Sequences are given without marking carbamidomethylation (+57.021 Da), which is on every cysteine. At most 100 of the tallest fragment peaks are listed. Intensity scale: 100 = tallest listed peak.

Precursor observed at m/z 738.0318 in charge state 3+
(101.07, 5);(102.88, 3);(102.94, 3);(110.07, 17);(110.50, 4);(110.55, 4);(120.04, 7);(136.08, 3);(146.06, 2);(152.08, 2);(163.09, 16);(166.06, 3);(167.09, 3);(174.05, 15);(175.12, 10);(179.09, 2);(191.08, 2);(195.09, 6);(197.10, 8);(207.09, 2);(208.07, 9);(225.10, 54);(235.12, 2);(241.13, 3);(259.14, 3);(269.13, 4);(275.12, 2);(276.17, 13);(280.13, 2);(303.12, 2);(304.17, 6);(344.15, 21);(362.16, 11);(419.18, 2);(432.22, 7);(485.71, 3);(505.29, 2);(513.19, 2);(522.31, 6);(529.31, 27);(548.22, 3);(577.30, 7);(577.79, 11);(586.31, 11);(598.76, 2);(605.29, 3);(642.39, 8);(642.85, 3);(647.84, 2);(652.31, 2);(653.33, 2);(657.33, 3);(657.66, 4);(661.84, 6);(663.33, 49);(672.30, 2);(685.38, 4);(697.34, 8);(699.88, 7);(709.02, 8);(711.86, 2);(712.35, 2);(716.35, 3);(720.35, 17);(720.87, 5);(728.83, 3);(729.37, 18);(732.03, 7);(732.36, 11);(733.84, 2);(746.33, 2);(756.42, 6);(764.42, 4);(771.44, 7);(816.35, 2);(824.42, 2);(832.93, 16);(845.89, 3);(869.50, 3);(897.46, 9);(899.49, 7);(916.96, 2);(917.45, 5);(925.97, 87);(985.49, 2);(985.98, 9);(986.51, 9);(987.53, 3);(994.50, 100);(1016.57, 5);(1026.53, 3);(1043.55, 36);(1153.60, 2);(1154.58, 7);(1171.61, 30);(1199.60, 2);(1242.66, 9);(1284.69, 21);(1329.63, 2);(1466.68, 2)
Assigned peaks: 110.07 imm. H, 136.08 imm. Y, 167.09 internal HG-CO, 175.12 y1, 195.09 internal HG, 197.10 a2, 207.09 b2-H2O, 225.10 b2, 235.12 internal PH, 275.12 internal HH, 344.15 b3-H2O, 362.16 b3, 419.18 b4, 485.71 b8 2+, 505.29 y4-NH3, 522.31 y4, 548.22 b5, 598.76 b10 2+, 663.33 y16 3+, 672.30 b11 2+, 685.38 y5, 699.88 y11 2+, 709.02 y17 3+, 732.03 prec-H2O 3+, 732.36 prec-NH3 3+, 756.42 y6, 824.42 y13-NH3 2+, 832.93 y13 2+, 845.89 b14 2+, 869.50 y7, 897.46 y14 2+, 916.96 y15-H2O 2+, 917.45 y15-NH3 2+, 925.97 y15 2+, 985.49 y16-H2O 2+, 985.98 y16-NH3 2+, 994.50 y16 2+, 1016.57 y8, 1242.66 y10
Best match: SHHGEHERPEFIAYPHLR (confidence 0.99)
Monoisotopic mass: 2211.0722 Da; Species: Homo sapiens; Observed mass: 2211.074 Da; Order not shown by the fragments: H6-E7, P9-E10, P15-L17

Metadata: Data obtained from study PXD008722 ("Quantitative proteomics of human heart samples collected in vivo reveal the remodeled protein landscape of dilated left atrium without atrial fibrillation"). Source species: Homo sapiens. Conditions of this sample: material: right atrium biopsy; clinical group: mitral valve regurgitation; fraction: 1. Digestion was done with trypsin. Instrument: Q Exactive; fragmentation: HCD.